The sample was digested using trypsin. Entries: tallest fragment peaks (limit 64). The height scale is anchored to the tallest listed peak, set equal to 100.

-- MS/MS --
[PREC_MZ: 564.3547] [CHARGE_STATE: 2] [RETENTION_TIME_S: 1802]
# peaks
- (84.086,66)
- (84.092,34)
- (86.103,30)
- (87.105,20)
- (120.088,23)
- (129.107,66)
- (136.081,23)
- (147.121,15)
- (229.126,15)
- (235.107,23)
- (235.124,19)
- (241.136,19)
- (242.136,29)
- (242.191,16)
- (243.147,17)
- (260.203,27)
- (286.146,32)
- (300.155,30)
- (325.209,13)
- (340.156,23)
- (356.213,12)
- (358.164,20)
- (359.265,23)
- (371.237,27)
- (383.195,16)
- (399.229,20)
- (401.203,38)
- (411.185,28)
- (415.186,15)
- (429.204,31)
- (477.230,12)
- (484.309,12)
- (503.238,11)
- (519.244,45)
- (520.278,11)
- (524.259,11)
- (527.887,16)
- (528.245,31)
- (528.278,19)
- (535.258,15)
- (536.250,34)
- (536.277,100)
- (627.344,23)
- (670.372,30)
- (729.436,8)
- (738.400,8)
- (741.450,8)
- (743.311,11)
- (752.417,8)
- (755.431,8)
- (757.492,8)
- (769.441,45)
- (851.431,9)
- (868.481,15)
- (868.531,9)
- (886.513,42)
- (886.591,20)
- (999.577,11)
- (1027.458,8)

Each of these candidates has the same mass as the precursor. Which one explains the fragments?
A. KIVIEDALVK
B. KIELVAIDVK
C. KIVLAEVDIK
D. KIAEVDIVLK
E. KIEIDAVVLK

The answer is E. Tally of matched b and y ions: 5 for A, 6 for B, 5 for C, 7 for D and 11 for E.

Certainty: 99%
Ion assignments: b_7 769.441, y_8 886.513, b_6 670.372, y_2 260.203, b_3 371.237, y_3 359.265, b_2 242.191, b_4 484.309, y_9 999.577, b_8 868.531, a_7 741.450, b_7-NH3 752.417, y_7 757.492